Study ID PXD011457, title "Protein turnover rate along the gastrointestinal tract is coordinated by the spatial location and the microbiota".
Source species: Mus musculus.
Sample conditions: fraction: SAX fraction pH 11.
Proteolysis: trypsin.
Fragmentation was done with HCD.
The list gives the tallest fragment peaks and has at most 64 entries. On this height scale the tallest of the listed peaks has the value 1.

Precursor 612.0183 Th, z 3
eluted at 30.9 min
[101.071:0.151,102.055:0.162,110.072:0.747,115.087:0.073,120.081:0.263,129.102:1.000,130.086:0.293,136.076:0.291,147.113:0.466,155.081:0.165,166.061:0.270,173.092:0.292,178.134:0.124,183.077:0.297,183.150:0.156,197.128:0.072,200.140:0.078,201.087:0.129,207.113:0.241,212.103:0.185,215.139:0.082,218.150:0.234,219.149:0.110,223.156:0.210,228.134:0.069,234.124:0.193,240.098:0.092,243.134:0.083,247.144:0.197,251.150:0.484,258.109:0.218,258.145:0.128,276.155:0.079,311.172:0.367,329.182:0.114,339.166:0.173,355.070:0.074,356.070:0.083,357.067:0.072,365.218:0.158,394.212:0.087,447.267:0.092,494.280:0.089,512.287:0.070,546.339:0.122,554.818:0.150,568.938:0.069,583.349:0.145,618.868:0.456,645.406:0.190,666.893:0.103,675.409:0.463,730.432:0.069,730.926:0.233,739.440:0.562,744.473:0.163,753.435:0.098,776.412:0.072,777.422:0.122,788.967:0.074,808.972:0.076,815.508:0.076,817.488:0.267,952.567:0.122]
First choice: EAGVQIAGRHAVVVGRSK [high]
PTMs: none
Elemental formula: C78H136N28O23
Monoisotopic mass: 1833.0333 Da
Precursor error: -0.1 ppm
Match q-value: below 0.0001
Protein match: C-1-tetrahydrofolate synthase, cytoplasmic (Mthfd1, Q922D8)
Location: 158-175
Neutral mass: 1833.033 Da
Peak identities: {"101.071": "Imm-Q", "102.055": "a1", "110.072": "Imm-H", "129.102": "y1-H2O", "130.086": "y1-NH3", "147.113": "y1", "173.092": "a2", "183.077": "b2-H2O", "200.140": "VQ-CO internal", "201.087": "b2", "228.134": "VQ internal", "240.098": "b3-H2O", "258.109": "b3", "339.166": "b4-H2O", "447.267": "y4", "546.339": "y5", "583.349": "y11++", "618.868": "y12++", "645.406": "y6", "666.893": "y13-NH3++", "675.409": "y13++", "730.432": "y14-H2O++", "730.926": "y14-NH3++", "739.440": "y14++", "744.473": "y7", "788.967": "y15++", "808.972": "y16-NH3++", "815.508": "y8", "817.488": "y16++", "952.567": "y9"}